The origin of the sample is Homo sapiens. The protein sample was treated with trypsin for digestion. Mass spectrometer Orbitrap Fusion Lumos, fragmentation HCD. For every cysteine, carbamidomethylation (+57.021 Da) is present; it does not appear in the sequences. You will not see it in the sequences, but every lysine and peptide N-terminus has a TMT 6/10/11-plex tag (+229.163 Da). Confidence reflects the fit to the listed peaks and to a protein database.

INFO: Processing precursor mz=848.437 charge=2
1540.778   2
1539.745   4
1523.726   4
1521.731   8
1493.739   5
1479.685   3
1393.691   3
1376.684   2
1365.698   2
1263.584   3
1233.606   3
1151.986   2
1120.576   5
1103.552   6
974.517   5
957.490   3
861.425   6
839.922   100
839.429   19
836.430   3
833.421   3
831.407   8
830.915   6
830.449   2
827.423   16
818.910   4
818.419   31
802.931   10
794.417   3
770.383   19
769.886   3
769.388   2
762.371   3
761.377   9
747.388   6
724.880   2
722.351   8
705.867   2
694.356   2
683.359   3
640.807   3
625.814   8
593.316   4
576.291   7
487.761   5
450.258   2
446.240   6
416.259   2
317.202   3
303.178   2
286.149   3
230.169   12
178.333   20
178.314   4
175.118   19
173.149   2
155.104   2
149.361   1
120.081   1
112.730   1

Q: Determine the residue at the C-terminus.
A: Arginine [R].

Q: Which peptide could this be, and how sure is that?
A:
- SEFERLECLQR	0.99

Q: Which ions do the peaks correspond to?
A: 175.118 is y1, 303.178 is y2, 416.259 is y3, 576.291 is y4, 818.419 is y6, 974.517 is y7, 487.761 is y7 2+, 1103.552 is y8, 625.814 is y9 2+, 317.202 is b1, 446.240 is b2, 593.316 is b3, 722.351 is b4, 1120.576 is b7, 640.807 is b8 2+, 1393.691 is b9, 1521.731 is b10, 761.377 is b10 2+, 286.149 is y2-NH3, 957.490 is y7-NH3, 1233.606 is y9-NH3, 861.425 is b5-NH3, 1263.584 is b8-NH3, 1376.684 is b9-NH3, 694.356 is a4, 1365.698 is a9, 839.429 is prec-H2O 2+, 839.922 is prec-NH3 2+, 120.081 is imm. F, 230.169 is intact tag

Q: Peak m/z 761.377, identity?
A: Ion: b10 2+. m/z: 761.377. Corresponds to the first 10 residues (SEFERLECLQ), charge 2+.

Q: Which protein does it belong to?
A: Plectin (PLEC, Q15149), residues 523 to 533.

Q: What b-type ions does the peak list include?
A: b1, b2, b3, b4, b7, b8, b9 and b10.

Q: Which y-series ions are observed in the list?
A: y1, y2, y3, y4, y6, y7, y8 and y9.